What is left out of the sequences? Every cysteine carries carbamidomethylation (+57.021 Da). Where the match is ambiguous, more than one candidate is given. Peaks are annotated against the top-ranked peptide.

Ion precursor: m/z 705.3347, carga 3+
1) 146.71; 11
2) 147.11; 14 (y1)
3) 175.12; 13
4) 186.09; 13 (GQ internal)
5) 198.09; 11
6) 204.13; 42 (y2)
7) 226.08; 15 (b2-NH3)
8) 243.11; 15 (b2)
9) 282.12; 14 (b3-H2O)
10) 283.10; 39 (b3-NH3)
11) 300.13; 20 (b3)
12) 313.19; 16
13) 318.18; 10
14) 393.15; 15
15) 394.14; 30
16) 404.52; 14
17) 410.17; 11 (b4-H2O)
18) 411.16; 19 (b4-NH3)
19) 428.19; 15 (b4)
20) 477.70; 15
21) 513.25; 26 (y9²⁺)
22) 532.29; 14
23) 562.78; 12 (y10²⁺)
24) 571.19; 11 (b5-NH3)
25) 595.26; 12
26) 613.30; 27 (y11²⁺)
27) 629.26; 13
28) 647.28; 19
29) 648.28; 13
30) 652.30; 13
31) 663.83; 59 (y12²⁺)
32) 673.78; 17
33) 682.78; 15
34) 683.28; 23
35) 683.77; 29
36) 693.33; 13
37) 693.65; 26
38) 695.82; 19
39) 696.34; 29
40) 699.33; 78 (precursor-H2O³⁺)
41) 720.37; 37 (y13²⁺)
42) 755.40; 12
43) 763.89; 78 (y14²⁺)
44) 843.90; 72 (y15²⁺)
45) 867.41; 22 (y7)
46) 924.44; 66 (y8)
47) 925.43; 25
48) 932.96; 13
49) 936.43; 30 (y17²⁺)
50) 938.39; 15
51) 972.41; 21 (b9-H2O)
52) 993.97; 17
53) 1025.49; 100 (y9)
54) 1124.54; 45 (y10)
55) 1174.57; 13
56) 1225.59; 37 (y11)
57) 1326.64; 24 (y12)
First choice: QNGQCSLTTVTGYKQEDGK
Probability correct: 0.99
PTMs: only the fixed ones; Elemental formula: C86H140N26O34S; Intensity explained: 66%; Bonds covered: 13 of 18

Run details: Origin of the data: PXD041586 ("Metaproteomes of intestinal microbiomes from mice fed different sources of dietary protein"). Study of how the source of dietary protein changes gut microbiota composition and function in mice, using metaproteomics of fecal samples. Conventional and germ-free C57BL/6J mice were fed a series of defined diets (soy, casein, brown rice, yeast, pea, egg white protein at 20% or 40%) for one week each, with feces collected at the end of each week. Sample conditions: strain: C57BL/6J; material: feces; treatment: 20% casein protein diet. enzyme=trypsin. Mass spectrometer: Q Exactive HF. Fragmentation method: HCD.